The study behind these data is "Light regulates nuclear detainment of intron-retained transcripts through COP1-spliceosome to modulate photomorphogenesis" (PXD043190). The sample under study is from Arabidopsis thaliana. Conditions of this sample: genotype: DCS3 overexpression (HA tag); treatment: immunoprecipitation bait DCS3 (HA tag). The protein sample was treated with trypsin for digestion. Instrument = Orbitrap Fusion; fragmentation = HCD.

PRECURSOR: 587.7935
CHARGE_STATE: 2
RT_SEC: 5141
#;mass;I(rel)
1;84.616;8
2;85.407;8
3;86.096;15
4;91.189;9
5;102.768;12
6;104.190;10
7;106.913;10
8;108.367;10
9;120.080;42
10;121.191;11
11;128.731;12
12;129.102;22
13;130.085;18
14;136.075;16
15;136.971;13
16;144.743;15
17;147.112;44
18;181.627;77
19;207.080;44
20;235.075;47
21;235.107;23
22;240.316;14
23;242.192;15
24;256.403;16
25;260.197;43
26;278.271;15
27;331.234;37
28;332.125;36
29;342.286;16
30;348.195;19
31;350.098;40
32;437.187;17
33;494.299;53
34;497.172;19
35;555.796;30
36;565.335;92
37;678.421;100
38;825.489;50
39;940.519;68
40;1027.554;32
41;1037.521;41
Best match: M(ox)SDFLAYALK, secure, 99%
Calculated mass: 1173.5740 Da | Error: -1.3 ppm | Intensity explained: 70% | Backbone bonds with an ion: 9 of 9 | Measured neutral mass: 1173.572 Da
Labelled peaks: 86.096: imm(L/I), 120.080: imm(F), 129.102: y1-H2O, 130.085: y1-NH3, 136.075: imm(Y), 147.112: y1, 207.080: a2, 235.075: b2, 235.107: int(AY), 260.197: y2, 331.234: y3, 348.195: int(LAY), 350.098: b3, 494.299: y4, 497.172: b4, 555.796: prec-CH4SO++, 565.335: y5, 678.421: y6, 825.489: y7, 940.519: y8, 1027.554: y9